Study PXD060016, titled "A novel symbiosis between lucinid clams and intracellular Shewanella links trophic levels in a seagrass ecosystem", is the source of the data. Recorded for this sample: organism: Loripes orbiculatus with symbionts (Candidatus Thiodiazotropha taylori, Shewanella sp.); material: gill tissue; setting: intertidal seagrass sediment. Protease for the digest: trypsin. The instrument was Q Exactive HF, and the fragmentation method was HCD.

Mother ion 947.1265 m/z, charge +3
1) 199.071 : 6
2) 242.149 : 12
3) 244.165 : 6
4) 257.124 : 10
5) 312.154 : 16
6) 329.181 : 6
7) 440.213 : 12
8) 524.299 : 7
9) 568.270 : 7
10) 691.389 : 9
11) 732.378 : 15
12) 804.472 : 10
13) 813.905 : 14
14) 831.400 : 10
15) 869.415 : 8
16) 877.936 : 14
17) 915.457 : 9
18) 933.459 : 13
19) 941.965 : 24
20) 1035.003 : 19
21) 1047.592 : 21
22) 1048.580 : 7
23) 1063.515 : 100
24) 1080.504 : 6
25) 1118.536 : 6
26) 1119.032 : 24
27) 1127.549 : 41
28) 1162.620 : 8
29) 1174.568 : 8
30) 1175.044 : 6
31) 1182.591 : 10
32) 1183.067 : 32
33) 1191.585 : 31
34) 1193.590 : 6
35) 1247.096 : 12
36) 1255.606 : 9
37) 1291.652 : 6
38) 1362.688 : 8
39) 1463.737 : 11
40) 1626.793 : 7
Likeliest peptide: ESLQQQGWQQYTAEDGSVIYRQPK, 99%
Modifications: none
Share of listed intensity explained: 89%
Protein match: Uncharacterized protein (JAZ07_24795, A0A9E4N8T6)
Neutral mass: 2838.358 Da
Residues the ladder does not order: E1-L3, G16-V18, Y20-Q22, P23-K24
Peak assignments:
1) 199.071 : 6 "b2-H2O"
2) 242.149 : 12 "int LQ"
3) 244.165 : 6 "y2"
4) 257.124 : 10 "int QQ"
5) 312.154 : 16 "b3-H2O"
6) 329.181 : 6 "int SLQ"
7) 440.213 : 12 "b4-H2O"
8) 524.299 : 7 "y9^2+"
9) 568.270 : 7 "b5-H2O"
10) 691.389 : 9 "y5"
11) 732.378 : 15 "y13^2+"
12) 804.472 : 10 "y6"
13) 813.905 : 14 "y14^2+"
14) 831.400 : 10 "none"
15) 869.415 : 8 "y15-NH3^2+"
16) 877.936 : 14 "y15^2+"
17) 915.457 : 9 "none"
18) 933.459 : 13 "y16-NH3^2+"
19) 941.965 : 24 "y16^2+"
20) 1035.003 : 19 "y17^2+"
21) 1047.592 : 21 "y9"
22) 1048.580 : 7 "none"
23) 1063.515 : 100 "y18^2+"
24) 1080.504 : 6 "none"
25) 1118.536 : 6 "y19-H2O^2+"
26) 1119.032 : 24 "y19-NH3^2+"
27) 1127.549 : 41 "y19^2+"
28) 1162.620 : 8 "y10"
29) 1174.568 : 8 "none"
30) 1175.044 : 6 "none"
31) 1182.591 : 10 "none"
32) 1183.067 : 32 "y20-NH3^2+"
33) 1191.585 : 31 "y20^2+"
34) 1193.590 : 6 "none"
35) 1247.096 : 12 "y21-NH3^2+"
36) 1255.606 : 9 "y21^2+"
37) 1291.652 : 6 "y11"
38) 1362.688 : 8 "y12"
39) 1463.737 : 11 "y13"
40) 1626.793 : 7 "y14"